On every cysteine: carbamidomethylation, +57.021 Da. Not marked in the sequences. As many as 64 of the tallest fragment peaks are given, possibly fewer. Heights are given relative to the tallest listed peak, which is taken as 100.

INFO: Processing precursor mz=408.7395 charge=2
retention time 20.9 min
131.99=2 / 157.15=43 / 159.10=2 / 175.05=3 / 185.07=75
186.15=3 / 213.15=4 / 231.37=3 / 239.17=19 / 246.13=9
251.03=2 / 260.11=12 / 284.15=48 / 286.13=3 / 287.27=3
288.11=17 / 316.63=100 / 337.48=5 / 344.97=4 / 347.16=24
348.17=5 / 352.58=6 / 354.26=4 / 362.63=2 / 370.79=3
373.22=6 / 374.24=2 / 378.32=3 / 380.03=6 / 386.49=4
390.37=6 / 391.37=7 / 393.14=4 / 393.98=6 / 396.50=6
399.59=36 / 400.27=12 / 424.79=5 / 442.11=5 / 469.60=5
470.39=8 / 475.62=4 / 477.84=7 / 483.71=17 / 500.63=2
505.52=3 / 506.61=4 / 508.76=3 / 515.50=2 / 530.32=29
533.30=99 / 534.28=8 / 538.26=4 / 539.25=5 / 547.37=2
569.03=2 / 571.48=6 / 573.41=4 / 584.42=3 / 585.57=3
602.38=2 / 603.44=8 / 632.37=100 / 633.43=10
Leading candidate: ALVWTAR (99%)
Mods: none | Formula: C38H61N11O9 | Calculated monoisotopic mass: 815.4654 Da | Explained intensity: 65% | Bond coverage: 5 of 6 | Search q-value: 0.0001 | Organism: Trypanosoma brucei | Measured neutral mass: 815.464 Da
What each peak is: 632.37 (y5); 316.63 (y5++); 533.30 (y4); 185.07 (b2); 284.15 (b3); 157.15 (a2); 399.59 (p-H2O++); 347.16 (y3); 633.43 (y5 isotope); 246.13 (y2); 534.28 (y4 isotope); 175.05 (y1); 159.10 (Imm-W)

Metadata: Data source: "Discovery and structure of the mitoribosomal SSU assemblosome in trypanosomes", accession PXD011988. Taxon: Trypanosoma brucei brucei TREU927. Proteins were subjected to digestion with trypsin. Spectrometer: LTQ Orbitrap Elite. Expect fragment mass errors of up to 0.5 m/z.